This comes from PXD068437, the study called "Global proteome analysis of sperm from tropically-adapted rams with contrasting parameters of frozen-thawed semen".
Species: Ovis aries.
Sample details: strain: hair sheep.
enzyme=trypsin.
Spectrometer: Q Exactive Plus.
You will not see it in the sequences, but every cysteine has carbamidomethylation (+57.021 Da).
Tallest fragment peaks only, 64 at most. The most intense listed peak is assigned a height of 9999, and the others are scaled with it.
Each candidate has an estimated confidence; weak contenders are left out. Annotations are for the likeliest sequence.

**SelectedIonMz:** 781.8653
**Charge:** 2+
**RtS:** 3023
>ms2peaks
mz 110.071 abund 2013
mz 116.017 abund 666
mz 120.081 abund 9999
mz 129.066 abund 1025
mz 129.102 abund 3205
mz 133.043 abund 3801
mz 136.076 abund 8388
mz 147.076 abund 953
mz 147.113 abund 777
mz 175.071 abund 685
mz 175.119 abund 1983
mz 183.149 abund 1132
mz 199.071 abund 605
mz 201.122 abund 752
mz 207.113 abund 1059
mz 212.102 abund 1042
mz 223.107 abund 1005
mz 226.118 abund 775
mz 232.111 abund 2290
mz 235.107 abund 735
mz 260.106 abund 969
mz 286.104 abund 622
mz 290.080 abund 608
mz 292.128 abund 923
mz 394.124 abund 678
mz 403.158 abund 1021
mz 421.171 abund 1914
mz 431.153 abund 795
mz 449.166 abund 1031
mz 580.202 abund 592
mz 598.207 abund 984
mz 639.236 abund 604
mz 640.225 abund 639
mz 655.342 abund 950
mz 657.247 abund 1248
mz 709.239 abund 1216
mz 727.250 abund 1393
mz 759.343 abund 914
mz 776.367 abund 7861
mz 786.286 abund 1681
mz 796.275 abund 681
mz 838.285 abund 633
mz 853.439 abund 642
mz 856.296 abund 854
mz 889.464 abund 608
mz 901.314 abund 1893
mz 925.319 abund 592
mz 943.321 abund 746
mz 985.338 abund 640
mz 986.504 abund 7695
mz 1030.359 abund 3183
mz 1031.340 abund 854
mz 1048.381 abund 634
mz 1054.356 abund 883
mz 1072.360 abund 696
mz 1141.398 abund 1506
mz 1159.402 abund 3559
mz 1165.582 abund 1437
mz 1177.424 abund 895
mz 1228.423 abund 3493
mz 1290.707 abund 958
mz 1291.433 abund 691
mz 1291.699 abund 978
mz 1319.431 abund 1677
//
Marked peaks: immonium F 120.081, immonium Y 136.076, y6 776.367, y8 986.504, y1 175.119, a4 421.171, b6-NH3 657.247, b4 449.166, y6-NH3 759.343, b4-H2O 431.153, b3 286.104, b2 199.071
Shortlist: {"(-17.03)-QSSYQPIPNFQDR": 0.99}
Matched intensity: 41%
Bonds covered: 6 of 12
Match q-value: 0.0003
Neutral mass: 1561.716 Da
Stretches of unproven order: Q1-S2, P6-I7, P8-D12